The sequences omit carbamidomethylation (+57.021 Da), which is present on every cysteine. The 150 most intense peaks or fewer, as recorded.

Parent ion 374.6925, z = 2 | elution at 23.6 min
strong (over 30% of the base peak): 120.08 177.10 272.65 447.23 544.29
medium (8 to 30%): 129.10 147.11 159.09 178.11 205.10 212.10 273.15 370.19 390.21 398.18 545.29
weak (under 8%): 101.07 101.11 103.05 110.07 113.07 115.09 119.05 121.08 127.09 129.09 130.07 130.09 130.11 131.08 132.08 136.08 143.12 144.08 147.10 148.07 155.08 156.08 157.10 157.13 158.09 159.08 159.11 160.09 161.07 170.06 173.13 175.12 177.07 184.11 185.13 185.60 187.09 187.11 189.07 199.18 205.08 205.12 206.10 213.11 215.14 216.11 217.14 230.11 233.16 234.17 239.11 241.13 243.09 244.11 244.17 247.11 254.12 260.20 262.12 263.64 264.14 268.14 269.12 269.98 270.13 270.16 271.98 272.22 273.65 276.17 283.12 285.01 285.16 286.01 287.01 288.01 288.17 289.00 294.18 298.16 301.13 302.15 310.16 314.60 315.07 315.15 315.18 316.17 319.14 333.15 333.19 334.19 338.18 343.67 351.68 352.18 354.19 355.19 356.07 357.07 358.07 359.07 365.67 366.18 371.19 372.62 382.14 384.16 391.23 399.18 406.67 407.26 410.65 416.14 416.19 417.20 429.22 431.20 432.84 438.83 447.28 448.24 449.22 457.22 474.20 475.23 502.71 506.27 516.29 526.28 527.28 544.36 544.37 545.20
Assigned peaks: 120.08 = imm(F); 121.08 = imm(F) isotope; 127.09 = internal GP-CO; 155.08 = internal GP; 156.08 = internal GP isotope; 158.09 = y1-NH3; 175.12 = y1; 177.10 = a2; 178.11 = a2 isotope; 184.11 = internal PN-CO; 187.09 = b2-H2O; 205.10 = b2; 206.10 = b2 isotope; 212.10 = internal PN; 213.11 = internal PN isotope; 244.11 = b3-H2O; 262.12 = b3; 263.64 = y5-H2O++; 269.12 = internal GPN; 270.13 = internal GPN isotope; 272.65 = y5++; 273.15 = y5++ isotope; 273.65 = y5++ 2nd isotope; 276.17 = y2; 366.18 = parent-NH3++; 390.21 = y3; 526.28 = y5-H2O; 527.28 = y5-H2O isotope; 544.29 = y5
First choice: FGGPNTR (about even, 50%)

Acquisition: Sample from Salmo salar. Serum diluted in Tris/SDS buffer, reduced with DTT, FASP clean-up, iodoacetamide alkylation, trypsin digestion, C18 StageTip desalting; 60 min C18 nanoLC gradient, Q Exactive data-dependent top-12 HCD, label-free. Sample details: material: blood serum. Proteins were proteolysed with trypsin. Instrument = Q Exactive; fragmentation = HCD.